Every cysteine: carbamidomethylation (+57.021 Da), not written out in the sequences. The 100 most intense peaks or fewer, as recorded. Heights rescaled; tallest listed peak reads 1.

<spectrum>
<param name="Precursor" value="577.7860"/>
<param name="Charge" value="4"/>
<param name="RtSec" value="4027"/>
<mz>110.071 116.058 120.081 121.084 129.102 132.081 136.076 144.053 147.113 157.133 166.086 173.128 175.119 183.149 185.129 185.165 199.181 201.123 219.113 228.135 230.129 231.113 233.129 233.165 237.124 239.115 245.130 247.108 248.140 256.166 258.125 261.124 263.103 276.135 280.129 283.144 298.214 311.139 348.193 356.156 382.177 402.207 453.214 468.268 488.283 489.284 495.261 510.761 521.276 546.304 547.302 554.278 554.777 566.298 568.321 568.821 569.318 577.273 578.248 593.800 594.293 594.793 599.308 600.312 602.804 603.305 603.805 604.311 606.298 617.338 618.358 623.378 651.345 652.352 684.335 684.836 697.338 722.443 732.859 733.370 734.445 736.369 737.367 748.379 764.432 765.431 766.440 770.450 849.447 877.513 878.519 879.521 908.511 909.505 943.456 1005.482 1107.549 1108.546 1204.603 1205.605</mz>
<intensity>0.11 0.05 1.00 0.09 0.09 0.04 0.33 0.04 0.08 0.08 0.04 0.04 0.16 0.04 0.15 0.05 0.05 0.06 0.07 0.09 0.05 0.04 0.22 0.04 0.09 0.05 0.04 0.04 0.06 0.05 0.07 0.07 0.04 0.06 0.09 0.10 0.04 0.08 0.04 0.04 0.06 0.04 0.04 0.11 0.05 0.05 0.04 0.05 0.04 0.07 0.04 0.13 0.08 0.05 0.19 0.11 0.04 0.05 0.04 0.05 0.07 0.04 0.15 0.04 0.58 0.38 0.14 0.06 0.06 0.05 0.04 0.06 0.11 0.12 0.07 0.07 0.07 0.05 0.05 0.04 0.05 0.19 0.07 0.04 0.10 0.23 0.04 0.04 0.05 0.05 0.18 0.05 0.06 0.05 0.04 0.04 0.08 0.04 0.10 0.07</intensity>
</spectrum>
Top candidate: FYALAMFPYPSGNLHMGHVR
Chance of being right: 99%
Alternatives: none
Modified residues: none
Elemental formula: C108H154N28O25S2
Mass error: +2.9 ppm
Share of listed intensity explained: 62%
Backbone bonds with an ion: 15 of 19
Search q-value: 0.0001
Protein match: Leucine--tRNA ligase (leuS, A0A857DHK9)
Neutral mass: 2307.115 Da
Order not fixed by the main ion series: F1-Y2, G12-N13, G17-V19
Peak annotations: 110.071 = immonium H, 120.081 = immonium F, 121.084 = immonium F M+1, 136.076 = immonium Y, 157.133 = internal AL-CO, 175.119 = y1, 185.129 = internal AL, 228.135 = internal NL, 233.129 = internal PY-CO, 245.130 = internal FP, 256.166 = internal ALA, 261.124 = internal PY, 283.144 = a2, 311.139 = b2, 348.193 = internal YAL, 356.156 = internal PSGN, 382.177 = b3, 402.207 = y11^3, 468.268 = y4, 495.261 = b4, 510.761 = y9^2, 554.278 = y10^2, 554.777 = y10^2 M+1, 566.298 = b5, 593.800 = y11-H2O^2, 594.293 = y11-NH3^2, 594.793 = y11-NH3^2 M+1, 599.308 = y5, 600.312 = y5 M+1, 602.804 = y11^2, 603.305 = y11^2 M+1, 603.805 = y11^2 M+2, 604.311 = y11^2 M+3, 606.298 = internal PSGNLH, 684.335 = y12^2, 684.836 = y12^2 M+1, 697.338 = b6, 732.859 = y13^2, 736.369 = y6, 737.367 = y6 M+1, 849.447 = y7, 1107.549 = y10, 1108.546 = y10 M+1, 1204.603 = y11, 1205.605 = y11 M+1
Likely interfering peptide: QFILYEALR, charge 2, m/z 576.82; its peaks: 276.135 = b2, 488.283 = y4, 651.345 = y5, 764.432 = y6, 877.513 = y7

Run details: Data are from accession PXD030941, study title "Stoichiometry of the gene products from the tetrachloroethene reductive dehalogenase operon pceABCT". Sample organism: Dehalobacter restrictus. The protein sample was treated with trypsin for digestion. The peptide ions were fragmented by HCD; the mass spectrometer was Orbitrap Exploris 480.